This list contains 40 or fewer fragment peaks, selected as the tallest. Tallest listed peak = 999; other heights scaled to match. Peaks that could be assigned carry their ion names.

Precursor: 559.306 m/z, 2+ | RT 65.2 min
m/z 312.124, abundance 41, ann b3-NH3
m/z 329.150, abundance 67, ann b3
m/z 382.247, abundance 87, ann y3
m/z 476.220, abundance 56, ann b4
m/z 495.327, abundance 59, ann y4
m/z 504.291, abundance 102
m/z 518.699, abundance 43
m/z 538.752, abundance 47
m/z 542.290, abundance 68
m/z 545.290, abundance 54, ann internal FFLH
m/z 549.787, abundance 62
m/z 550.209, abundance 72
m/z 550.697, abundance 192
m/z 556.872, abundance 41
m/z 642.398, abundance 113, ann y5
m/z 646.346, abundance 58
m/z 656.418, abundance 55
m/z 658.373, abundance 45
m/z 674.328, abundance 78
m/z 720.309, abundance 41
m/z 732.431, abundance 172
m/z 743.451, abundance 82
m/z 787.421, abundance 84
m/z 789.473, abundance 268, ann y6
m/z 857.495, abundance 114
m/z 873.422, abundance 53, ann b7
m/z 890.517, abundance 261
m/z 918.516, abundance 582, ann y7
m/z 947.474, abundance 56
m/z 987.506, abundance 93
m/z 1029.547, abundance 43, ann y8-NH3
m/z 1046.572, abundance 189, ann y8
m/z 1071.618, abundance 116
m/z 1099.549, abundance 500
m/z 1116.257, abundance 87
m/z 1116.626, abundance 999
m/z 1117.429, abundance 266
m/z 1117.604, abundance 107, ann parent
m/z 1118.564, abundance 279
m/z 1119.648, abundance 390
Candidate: AQEFFLHLI 99%
Calculated monoisotopic mass: 1116.5968 Da | Intensity explained: 28% | Backbone bonds with an ion: 7 of 8 | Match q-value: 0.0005 | Organism: Homo sapiens | Observed mass: 1116.597 Da | Order taken from the database: none

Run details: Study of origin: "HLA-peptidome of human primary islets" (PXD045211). The sample is from Homo sapiens. Conditions of this sample: material: pancreatic islets; clinical group: non-diabetic donor; treatment: none (untreated); extract: HLA class I-bound peptides (W6/32 immunoprecipitation). No digest: the peptides were measured without adding a protease. Measurements were performed with timsTOF SCP as the instrument.